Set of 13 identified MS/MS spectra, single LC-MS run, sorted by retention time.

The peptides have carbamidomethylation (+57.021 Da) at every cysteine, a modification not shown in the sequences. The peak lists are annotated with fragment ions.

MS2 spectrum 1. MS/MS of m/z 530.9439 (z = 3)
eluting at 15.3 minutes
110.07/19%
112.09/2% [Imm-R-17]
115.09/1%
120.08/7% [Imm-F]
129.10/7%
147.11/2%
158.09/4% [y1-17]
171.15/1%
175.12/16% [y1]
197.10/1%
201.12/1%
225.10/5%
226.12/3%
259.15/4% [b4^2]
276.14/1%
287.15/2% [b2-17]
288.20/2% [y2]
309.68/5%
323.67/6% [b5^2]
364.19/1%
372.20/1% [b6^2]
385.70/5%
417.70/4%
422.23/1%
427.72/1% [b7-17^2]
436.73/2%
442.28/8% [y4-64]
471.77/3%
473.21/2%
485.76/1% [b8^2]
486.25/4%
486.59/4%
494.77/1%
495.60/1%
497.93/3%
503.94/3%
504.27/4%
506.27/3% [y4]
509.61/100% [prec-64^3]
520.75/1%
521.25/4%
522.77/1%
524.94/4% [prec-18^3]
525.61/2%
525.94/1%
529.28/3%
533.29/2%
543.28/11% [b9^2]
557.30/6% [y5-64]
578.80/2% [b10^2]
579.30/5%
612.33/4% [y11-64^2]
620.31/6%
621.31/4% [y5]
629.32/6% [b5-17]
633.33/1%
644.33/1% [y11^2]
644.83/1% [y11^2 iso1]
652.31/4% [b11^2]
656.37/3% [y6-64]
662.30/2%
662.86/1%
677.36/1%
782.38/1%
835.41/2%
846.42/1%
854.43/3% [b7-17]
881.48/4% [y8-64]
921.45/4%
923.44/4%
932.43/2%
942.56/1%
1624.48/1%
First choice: FRGREPQVDAM(ox)LR, probability 99%
PTMs: oxidation on M11; Bond coverage: 9 of 12; Taxon: Aliivibrio salmonicida; Order not shown by the fragments: F1-R2, G3-R4, Q7-V8

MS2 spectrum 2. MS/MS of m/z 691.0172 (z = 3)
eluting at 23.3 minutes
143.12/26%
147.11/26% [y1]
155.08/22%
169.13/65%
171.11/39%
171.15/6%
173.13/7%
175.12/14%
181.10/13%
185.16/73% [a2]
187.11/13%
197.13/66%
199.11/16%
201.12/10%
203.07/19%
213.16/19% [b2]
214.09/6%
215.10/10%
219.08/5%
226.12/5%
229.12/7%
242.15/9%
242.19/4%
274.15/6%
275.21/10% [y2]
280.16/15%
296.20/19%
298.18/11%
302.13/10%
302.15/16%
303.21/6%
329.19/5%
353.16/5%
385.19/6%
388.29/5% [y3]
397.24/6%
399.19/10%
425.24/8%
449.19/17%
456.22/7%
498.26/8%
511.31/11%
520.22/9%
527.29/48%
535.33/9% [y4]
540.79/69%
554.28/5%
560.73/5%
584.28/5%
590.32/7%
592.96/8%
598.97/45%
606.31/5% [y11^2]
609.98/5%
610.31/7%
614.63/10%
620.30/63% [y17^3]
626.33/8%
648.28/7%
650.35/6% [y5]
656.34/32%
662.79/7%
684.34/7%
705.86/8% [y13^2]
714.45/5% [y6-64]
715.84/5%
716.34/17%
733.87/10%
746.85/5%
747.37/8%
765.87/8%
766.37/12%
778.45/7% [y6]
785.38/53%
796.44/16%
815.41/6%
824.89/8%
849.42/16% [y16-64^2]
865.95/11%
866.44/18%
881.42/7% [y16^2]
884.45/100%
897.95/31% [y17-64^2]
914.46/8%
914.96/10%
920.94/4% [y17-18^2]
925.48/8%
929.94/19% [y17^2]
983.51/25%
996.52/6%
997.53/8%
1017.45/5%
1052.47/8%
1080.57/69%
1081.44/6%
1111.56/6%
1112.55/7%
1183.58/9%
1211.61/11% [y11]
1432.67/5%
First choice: VIPGFM(ox)AQGGGFDKDM(ox)LKK, probability 90%
PTMs: oxidation on M6 and oxidation on M16; Bond coverage: 10 of 18; Taxon: Aliivibrio salmonicida; Order not shown by the fragments: V1-I2, G4-M6, A7-Q8, G9-D13
Probable second peptide in the scan: GLAPTVVTM(ox)ADAEGLDAHKR, charge 3, m/z 690.02; its peaks: b2 171.11, y1 175.12, b3 242.15, y2 303.21, y4 511.31, y5 626.33, y7 796.44, y8 925.48, y9 996.52

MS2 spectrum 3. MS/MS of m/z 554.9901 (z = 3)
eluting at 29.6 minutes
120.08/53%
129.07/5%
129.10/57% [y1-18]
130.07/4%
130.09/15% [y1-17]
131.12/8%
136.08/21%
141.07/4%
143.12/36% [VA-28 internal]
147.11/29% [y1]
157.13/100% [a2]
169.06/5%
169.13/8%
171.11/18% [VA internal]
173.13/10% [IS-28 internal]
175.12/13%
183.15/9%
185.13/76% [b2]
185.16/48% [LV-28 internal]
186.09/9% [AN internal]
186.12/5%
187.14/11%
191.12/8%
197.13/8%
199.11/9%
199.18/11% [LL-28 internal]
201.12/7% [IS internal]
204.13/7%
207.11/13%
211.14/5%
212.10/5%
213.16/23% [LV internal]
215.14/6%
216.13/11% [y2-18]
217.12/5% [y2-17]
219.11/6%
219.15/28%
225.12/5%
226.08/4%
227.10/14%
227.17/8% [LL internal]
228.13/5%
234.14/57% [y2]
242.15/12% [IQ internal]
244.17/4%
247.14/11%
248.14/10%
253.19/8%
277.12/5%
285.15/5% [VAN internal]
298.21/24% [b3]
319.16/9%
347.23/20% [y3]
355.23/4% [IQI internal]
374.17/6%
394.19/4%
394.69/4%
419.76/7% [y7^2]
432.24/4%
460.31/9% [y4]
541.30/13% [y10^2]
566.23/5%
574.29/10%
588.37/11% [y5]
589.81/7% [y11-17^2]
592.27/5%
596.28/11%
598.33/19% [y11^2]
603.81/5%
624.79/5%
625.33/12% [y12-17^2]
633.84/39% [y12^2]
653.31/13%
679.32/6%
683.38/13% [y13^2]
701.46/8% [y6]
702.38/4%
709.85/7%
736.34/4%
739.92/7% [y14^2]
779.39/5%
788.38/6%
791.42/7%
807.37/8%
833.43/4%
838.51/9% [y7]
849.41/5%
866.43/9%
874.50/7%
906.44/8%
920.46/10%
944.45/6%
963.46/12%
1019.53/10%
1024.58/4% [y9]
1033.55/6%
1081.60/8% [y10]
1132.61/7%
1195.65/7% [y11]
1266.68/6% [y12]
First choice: ALLVANGGEHIQIISK, probability 99%
PTMs: none; Bond coverage: 13 of 15; Taxon: Aliivibrio salmonicida; Order not shown by the fragments: A1-L2, G8-E9

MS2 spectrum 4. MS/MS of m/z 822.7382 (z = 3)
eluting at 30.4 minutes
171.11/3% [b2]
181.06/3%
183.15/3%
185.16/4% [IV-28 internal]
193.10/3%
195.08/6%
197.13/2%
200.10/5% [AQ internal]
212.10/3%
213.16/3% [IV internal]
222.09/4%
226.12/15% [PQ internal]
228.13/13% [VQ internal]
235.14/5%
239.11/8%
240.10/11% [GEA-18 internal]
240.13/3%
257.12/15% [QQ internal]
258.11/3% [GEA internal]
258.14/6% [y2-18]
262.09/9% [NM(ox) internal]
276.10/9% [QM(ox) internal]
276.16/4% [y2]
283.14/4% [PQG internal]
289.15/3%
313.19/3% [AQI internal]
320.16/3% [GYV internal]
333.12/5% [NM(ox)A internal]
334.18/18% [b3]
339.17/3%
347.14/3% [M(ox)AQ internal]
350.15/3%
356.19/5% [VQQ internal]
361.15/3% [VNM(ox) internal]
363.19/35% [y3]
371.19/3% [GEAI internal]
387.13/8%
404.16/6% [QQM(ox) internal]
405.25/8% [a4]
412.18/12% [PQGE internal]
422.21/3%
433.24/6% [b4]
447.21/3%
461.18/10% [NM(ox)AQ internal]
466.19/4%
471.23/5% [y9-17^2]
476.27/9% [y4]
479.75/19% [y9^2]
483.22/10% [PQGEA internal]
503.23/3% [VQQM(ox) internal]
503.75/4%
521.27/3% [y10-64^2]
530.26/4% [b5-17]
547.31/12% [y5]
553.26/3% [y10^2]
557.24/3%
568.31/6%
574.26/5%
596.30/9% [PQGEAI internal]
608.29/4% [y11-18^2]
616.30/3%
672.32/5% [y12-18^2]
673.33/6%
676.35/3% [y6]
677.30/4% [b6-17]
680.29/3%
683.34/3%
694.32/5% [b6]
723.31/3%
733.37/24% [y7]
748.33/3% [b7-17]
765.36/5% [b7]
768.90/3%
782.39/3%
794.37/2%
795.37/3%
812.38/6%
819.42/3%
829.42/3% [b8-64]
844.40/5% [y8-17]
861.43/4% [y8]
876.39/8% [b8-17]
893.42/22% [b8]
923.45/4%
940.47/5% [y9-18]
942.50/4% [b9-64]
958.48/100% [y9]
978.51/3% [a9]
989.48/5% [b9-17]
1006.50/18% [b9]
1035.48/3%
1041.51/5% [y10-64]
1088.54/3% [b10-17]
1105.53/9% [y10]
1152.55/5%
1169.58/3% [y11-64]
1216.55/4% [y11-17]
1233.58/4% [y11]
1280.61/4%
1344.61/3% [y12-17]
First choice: IGYVNM(ox)AQIVQQM(ox)PQGEAISEK, probability 99%
PTMs: oxidation on M6 and oxidation on M13; Bond coverage: 17 of 21; Taxon: Aliivibrio salmonicida; Order not shown by the fragments: I1-G2, N5-M6, V10-Q11, E21-K22

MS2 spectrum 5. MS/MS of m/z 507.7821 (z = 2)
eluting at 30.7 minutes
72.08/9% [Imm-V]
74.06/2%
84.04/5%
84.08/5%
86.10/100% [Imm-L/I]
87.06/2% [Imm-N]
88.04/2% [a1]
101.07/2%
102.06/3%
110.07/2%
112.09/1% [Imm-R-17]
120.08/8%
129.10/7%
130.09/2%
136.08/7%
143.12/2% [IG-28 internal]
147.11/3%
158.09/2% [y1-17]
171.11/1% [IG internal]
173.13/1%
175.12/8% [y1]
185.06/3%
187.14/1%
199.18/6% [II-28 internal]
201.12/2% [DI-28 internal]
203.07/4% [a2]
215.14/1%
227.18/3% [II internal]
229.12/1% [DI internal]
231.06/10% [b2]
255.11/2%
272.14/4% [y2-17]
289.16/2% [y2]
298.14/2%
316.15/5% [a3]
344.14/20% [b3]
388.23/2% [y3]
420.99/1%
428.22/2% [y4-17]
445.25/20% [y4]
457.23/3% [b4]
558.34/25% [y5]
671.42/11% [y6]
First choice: DDIIIGVNR, probability 99%
PTMs: none; Bond coverage: 7 of 8; Taxon: Aliivibrio salmonicida; Order not shown by the fragments: none

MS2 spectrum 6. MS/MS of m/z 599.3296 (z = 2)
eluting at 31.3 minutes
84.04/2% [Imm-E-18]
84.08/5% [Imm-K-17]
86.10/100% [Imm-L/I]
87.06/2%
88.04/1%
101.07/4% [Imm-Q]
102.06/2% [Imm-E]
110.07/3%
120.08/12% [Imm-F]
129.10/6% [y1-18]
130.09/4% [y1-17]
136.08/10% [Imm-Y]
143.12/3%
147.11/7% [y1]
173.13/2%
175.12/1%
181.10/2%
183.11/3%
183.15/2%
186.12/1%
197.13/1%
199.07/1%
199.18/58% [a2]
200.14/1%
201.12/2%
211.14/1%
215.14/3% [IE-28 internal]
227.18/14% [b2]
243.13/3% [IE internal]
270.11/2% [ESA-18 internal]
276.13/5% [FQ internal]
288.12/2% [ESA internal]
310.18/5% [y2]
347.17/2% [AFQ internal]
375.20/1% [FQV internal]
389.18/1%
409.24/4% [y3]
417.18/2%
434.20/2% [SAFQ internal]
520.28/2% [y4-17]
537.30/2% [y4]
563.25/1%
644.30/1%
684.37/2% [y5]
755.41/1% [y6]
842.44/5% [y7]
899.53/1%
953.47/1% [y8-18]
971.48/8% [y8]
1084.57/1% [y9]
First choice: IIESAFQVYK, probability 99%
PTMs: none; Bond coverage: 9 of 9; Taxon: Aliivibrio salmonicida; Order not shown by the fragments: none

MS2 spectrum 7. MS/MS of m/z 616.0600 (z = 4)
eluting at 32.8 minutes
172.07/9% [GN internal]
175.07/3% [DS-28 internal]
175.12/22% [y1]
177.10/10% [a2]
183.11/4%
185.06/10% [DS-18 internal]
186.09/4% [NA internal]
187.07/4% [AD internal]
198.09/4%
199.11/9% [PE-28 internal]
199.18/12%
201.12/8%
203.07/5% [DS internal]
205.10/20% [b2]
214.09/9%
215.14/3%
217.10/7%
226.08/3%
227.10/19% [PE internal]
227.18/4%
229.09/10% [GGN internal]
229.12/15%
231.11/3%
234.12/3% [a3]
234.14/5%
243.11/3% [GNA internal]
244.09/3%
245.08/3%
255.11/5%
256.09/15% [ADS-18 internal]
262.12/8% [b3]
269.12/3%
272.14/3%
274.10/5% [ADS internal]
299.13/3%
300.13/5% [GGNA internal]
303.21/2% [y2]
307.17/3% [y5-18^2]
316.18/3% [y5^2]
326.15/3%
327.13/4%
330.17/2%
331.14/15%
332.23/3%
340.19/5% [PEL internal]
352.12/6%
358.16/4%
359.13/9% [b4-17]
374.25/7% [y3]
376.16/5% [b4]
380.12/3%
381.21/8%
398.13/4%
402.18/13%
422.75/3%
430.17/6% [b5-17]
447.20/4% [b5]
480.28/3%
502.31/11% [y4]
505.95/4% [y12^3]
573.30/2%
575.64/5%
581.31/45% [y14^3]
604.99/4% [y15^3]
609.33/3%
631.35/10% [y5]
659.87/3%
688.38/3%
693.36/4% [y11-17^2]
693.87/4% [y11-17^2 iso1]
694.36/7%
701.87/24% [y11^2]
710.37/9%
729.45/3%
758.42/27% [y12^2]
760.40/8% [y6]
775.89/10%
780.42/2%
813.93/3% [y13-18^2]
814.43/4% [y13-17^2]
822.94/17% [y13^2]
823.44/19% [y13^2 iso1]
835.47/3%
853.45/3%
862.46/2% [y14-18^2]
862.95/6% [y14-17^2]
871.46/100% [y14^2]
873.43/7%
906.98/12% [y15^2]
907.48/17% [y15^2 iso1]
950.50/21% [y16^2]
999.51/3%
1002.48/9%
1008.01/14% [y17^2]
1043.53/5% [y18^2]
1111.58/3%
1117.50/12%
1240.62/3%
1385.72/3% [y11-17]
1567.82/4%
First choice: FGGNADSAPELPRELFEEQAKR, probability 99%
PTMs: none; Bond coverage: 16 of 21; Taxon: Aliivibrio salmonicida; Order not shown by the fragments: F1-G2, P12-F16
Probable second peptide in the scan: IDEYTEVFSK, charge 2, m/z 615.80; its peaks: b2 229.12, y2 234.14, b3 358.16, y3 381.21, y4 480.28, y5 609.33, y6 710.37, y7 873.43, y8 1002.48, y9 1117.50

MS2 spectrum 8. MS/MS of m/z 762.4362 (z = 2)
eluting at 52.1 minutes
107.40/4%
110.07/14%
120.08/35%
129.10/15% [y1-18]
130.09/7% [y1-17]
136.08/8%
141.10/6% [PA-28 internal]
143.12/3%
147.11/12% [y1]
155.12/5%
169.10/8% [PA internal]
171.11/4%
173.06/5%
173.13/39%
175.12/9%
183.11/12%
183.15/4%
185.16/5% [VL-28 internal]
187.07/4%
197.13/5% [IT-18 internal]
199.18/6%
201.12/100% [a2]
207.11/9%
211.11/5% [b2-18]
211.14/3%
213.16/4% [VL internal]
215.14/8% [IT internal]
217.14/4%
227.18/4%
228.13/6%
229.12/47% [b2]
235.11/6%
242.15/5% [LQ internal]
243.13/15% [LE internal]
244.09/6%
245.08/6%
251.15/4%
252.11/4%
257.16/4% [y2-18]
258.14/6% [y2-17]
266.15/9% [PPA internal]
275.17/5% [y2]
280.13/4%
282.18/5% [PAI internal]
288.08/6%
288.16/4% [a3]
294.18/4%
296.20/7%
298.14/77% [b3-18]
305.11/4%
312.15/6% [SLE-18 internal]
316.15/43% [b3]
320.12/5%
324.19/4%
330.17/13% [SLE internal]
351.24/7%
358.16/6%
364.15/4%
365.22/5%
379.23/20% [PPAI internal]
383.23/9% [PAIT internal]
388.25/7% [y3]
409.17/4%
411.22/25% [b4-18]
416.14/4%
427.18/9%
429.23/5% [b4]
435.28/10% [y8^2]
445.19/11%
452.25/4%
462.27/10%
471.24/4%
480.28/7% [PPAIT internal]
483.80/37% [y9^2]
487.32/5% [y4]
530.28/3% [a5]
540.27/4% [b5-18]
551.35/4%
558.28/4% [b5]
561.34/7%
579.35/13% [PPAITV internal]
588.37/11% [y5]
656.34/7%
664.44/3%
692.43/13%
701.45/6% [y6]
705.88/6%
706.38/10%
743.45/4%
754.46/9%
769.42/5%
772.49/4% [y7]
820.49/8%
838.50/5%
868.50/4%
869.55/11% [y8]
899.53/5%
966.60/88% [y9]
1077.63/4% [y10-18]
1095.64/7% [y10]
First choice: DLSLEPPAITVLQK, probability 99%
PTMs: none; Bond coverage: 12 of 13; Taxon: Aliivibrio salmonicida; Order not shown by the fragments: D1-L2
Probable second peptide in the scan: DGDQVQLIGFGTFK, charge 2, m/z 762.89; its peaks: b2 173.06, b3 288.08, y2 294.18, b4 416.14, y4 452.25, y6 656.34, y7 769.42

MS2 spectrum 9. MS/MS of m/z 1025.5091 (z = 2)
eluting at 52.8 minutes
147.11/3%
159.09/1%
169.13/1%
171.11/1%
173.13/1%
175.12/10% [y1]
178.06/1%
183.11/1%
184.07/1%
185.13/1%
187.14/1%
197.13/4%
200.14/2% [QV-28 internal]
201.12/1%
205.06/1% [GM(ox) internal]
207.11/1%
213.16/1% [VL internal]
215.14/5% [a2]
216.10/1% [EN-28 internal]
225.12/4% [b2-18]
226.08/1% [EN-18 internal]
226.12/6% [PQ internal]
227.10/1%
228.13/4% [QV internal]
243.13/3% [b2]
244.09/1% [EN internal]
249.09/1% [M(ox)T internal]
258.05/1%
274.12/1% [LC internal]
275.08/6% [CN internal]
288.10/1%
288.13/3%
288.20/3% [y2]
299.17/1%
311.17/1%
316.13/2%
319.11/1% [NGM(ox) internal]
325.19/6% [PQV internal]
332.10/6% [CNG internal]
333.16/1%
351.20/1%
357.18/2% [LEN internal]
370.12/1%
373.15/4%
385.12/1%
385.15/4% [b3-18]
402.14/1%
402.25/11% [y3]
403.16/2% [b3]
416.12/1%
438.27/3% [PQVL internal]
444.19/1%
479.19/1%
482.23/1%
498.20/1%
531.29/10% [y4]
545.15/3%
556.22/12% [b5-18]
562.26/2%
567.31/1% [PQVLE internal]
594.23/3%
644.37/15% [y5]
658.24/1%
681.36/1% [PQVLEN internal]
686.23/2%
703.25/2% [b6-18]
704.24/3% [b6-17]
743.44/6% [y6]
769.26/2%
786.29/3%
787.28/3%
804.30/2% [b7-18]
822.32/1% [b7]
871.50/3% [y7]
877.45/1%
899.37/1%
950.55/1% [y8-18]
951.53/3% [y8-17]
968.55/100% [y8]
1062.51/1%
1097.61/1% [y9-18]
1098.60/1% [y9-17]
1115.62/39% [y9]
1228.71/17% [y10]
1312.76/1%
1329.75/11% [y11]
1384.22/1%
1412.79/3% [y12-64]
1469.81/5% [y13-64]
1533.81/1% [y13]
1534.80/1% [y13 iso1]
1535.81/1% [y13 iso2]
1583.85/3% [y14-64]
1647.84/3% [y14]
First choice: ELCNGM(ox)TLFPQVLENIR, probability 99%
PTMs: oxidation on M6; Bond coverage: 14 of 16; Taxon: Aliivibrio salmonicida; Order not shown by the fragments: E1-L2, G5-M6

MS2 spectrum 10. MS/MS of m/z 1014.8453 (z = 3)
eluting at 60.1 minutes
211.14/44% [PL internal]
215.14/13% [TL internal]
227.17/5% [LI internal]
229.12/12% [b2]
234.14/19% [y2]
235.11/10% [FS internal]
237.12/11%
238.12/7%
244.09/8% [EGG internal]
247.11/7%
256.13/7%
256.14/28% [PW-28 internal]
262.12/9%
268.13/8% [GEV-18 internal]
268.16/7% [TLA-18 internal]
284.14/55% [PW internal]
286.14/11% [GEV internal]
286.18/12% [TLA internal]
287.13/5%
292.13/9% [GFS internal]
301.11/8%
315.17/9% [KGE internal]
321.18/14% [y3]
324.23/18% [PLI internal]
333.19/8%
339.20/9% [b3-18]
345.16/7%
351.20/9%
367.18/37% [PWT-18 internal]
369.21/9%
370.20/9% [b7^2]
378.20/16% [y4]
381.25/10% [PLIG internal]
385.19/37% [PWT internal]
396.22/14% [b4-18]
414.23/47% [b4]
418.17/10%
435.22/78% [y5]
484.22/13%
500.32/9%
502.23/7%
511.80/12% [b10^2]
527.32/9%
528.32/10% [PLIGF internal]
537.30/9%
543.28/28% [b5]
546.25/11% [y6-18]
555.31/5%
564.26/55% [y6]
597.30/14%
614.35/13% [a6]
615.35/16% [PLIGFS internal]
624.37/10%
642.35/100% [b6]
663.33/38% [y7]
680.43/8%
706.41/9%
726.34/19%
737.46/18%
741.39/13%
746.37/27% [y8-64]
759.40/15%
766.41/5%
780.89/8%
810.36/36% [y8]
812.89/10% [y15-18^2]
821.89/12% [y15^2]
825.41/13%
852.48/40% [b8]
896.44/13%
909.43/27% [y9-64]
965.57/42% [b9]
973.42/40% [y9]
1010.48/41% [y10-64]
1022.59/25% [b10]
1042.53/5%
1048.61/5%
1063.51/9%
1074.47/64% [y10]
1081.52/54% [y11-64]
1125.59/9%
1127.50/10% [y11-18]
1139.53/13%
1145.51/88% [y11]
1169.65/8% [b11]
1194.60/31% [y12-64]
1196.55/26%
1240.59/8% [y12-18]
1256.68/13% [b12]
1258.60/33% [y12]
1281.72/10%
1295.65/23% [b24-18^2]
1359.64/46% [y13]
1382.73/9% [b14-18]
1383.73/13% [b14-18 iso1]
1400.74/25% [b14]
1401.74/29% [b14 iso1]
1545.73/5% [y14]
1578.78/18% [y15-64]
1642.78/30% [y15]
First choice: DLKGEVPLIGFSGSPWTLATYM(ox)VEGGSSK, probability 99%
PTMs: oxidation on M22; Bond coverage: 24 of 28; Taxon: Aliivibrio salmonicida; Order not shown by the fragments: D1-L2, K3-G4, G13-S14, S28-K29

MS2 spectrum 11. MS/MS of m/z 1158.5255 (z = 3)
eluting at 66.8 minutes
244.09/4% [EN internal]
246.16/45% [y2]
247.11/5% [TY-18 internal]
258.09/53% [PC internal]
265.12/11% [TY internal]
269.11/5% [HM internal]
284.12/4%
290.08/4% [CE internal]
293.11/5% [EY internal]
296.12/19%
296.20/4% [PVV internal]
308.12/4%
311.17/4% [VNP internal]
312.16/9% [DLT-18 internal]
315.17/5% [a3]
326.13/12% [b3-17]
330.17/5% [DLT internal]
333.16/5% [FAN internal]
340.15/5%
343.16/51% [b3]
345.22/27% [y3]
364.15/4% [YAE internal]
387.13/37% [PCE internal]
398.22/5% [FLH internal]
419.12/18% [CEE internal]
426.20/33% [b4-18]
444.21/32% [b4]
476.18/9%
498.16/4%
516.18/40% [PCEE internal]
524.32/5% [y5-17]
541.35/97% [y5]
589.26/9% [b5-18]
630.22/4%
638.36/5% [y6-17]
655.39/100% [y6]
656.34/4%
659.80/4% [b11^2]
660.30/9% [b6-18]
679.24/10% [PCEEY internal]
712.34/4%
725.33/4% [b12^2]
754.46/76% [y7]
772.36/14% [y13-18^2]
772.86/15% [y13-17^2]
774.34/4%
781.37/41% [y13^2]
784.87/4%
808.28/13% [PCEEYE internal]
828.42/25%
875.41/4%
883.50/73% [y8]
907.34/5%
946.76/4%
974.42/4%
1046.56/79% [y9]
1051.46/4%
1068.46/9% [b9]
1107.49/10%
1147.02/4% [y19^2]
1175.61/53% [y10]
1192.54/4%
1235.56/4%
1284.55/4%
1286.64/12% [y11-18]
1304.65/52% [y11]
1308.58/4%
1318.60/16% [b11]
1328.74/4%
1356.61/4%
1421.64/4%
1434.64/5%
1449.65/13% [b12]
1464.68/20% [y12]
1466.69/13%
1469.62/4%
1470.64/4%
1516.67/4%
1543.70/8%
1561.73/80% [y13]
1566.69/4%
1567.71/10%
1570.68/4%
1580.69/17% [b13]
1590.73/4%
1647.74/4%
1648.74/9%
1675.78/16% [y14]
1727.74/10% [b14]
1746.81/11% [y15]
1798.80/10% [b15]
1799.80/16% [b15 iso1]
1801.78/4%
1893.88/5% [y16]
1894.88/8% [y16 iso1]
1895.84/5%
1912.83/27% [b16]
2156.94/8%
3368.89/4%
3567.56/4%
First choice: NDLTYAENFLHMMFANPCEEYEVNPVVAR, probability 99%
PTMs: only the fixed ones; Bond coverage: 20 of 28; Taxon: Aliivibrio salmonicida; Order not shown by the fragments: N1-L3, Y5-F9, P25-V26, A28-R29

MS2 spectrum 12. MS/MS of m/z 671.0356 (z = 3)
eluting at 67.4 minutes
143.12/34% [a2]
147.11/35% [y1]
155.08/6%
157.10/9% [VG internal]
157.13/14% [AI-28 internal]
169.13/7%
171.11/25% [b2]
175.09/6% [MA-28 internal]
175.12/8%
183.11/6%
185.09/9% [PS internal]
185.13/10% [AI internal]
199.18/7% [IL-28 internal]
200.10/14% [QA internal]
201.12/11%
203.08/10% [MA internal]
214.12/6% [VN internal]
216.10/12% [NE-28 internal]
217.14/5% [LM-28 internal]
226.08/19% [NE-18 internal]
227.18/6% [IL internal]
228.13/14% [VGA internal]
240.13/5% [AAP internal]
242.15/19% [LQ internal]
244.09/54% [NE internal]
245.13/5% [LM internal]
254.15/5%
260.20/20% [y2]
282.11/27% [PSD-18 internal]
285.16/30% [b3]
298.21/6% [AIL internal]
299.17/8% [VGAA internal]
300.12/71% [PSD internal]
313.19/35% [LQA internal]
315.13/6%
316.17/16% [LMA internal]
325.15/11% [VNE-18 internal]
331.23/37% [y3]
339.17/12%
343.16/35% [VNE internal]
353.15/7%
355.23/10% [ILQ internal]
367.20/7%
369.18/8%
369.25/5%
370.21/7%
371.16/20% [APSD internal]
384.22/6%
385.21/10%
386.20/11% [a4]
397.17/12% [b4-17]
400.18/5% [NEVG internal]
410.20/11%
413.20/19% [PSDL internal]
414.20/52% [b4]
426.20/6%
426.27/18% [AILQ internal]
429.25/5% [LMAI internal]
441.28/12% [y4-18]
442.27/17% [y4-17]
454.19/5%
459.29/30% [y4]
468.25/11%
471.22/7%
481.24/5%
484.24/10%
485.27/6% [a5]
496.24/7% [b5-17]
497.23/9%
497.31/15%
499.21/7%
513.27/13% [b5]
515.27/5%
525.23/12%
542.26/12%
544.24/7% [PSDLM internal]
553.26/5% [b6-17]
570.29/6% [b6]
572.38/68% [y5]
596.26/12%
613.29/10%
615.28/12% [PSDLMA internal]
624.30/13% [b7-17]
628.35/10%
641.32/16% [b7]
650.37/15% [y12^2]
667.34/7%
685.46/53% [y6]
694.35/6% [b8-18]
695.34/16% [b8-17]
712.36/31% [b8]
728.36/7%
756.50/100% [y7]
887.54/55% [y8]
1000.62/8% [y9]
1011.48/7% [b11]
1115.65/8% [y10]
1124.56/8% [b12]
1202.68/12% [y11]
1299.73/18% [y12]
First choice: AVNEVGAAPSDLMAILQALK, probability 99%
PTMs: none; Bond coverage: 18 of 19; Taxon: Aliivibrio salmonicida; Order not shown by the fragments: A1-V2

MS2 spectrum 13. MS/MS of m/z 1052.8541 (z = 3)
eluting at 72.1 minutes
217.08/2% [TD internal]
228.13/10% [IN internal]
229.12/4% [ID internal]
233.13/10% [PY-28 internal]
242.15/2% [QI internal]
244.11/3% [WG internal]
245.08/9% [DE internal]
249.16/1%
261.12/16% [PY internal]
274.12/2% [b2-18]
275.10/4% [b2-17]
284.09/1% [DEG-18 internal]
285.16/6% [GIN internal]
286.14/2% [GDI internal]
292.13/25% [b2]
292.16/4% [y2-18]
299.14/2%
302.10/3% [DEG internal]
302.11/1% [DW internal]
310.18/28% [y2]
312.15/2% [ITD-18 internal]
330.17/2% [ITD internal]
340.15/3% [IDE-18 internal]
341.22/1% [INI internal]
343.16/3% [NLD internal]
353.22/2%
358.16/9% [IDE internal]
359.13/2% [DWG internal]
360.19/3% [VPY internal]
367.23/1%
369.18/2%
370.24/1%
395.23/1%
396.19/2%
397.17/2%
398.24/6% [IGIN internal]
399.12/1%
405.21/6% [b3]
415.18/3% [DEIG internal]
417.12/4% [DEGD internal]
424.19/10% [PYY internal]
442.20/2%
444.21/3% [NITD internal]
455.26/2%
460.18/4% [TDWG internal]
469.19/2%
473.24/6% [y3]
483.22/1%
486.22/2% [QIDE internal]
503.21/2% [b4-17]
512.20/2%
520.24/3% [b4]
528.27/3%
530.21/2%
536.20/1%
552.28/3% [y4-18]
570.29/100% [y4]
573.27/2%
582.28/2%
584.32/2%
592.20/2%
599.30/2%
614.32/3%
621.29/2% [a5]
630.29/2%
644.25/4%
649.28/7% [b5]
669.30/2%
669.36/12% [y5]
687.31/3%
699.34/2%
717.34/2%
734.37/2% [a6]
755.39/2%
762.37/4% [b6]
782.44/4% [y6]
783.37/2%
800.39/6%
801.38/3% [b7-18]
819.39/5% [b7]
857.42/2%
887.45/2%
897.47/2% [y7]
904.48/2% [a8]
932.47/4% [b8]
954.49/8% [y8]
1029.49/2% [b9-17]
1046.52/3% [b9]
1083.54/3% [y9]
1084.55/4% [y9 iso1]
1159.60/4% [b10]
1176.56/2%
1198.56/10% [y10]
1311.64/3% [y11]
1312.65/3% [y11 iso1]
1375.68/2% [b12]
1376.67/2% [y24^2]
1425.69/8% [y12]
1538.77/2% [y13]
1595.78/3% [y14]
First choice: YQIDEIGINITDWGINLDEGDIVPYYK, probability 99%
PTMs: none; Bond coverage: 23 of 26; Taxon: Aliivibrio salmonicida; Order not shown by the fragments: Y1-Q2, T11-D12, Y26-K27

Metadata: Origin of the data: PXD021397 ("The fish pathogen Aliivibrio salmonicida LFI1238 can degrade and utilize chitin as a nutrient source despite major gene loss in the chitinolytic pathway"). The sample was sourced from Aliivibrio salmonicida LFI1238. Conditions of this sample: strain: LFI1238; medium: minimal medium with 1% beta-chitin as sole carbon source; time: mid-exponential phase. Digestion enzyme: trypsin. Spectra were acquired by HCD fragmentation; the instrument was Q Exactive.